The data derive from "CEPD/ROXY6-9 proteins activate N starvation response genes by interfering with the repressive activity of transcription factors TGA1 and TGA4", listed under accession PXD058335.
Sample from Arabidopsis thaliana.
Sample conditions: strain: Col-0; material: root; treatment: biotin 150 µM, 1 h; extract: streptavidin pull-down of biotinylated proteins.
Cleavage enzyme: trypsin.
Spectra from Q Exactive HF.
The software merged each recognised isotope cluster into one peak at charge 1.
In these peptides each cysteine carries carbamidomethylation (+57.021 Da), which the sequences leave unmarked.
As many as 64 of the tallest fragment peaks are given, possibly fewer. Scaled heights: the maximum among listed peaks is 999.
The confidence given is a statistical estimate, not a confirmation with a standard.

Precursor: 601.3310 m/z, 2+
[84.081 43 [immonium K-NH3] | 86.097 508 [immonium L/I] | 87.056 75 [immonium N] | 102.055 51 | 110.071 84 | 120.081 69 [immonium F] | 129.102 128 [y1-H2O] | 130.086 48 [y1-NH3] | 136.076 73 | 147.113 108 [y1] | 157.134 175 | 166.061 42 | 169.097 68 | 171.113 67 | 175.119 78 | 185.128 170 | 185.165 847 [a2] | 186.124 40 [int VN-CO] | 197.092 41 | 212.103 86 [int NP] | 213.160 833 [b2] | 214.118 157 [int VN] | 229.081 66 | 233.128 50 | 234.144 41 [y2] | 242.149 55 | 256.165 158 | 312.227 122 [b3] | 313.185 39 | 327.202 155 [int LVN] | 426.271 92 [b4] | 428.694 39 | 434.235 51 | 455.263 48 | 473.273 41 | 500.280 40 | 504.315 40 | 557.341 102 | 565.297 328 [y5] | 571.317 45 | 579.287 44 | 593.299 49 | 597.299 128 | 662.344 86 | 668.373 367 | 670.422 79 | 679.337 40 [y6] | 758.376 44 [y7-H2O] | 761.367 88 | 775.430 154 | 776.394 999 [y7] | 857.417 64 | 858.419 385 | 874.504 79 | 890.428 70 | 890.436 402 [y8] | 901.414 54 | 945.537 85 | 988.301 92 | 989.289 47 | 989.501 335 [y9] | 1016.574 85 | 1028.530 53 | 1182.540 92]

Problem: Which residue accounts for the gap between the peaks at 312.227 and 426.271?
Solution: gap=114.044; residue=asparagine (N); residue mass=114.043

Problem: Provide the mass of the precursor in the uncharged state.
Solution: 1200.647 Da. Working: subtract the proton mass 1.00728 from the m/z, then multiply by 2.

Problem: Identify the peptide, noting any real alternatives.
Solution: VLVNPNPSFSK, 0.99